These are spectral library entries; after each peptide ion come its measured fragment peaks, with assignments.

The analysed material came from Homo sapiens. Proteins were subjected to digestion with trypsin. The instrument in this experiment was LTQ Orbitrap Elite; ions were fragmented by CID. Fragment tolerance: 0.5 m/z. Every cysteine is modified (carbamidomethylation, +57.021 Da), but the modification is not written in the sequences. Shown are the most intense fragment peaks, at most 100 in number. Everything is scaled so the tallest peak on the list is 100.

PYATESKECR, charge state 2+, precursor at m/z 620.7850
210.2	18	?
233.1	51	a2
261.0	36	b2
262.1	20	?
318.1	27	y2-NH3
332.2	26	b3
335.1	41	y2
359.0	22	?
396.6	20	?
405.0	18	?
427.5	20	?
433.2	24	b4
437.1	21	?
442.7	23	?
446.1	28	?
455.3	29	y7++
456.5	22	?
462.6	18	?
464.1	47	y3
475.0	21	?
480.7	25	?
481.9	43	?
490.8	63	y8++
493.4	17	?
505.3	31	?
512.0	18	?
513.3	30	?
519.7	25	?
520.9	31	?
532.4	18	?
533.0	24	?
544.2	25	b5-H2O
548.9	26	?
560.4	29	?
562.3	28	b5
563.7	68	?
564.8	20	?
565.9	30	?
566.7	19	?
567.5	25	?
568.3	29	?
572.4	59	y9++
577.2	63	?
582.1	31	?
583.7	37	?
585.1	59	?
586.1	60	?
587.5	39	?
590.7	65	?
592.0	43	?
595.0	27	?
630.9	43	?
646.7	24	?
648.6	19	?
649.2	27	b6
650.0	26	?
662.7	29	?
663.4	20	?
667.3	18	?
668.3	17	?
679.4	89	y5
680.2	57	?
689.3	39	?
697.5	30	?
698.7	38	?
702.2	33	?
708.4	19	?
711.7	17	?
716.3	25	?
717.8	23	?
721.4	30	?
722.3	49	?
725.1	23	?
725.9	19	?
731.4	30	?
734.3	27	?
740.3	31	?
750.1	38	?
761.1	26	?
784.7	18	?
791.0	25	?
792.1	38	?
800.7	32	?
808.3	60	y6
809.3	19	y6 13C
851.0	24	?
889.5	25	b8-NH3
892.4	18	?
906.5	62	b8
907.5	26	b8 13C
908.8	19	?
909.4	100	y7
910.3	30	y7 13C
963.5	51	?
980.6	87	y8
981.5	66	y8 13C
982.5	17	?
1096.7	20	?
1138.5	21	?
1143.5	17	y9
Assignment confidence: secure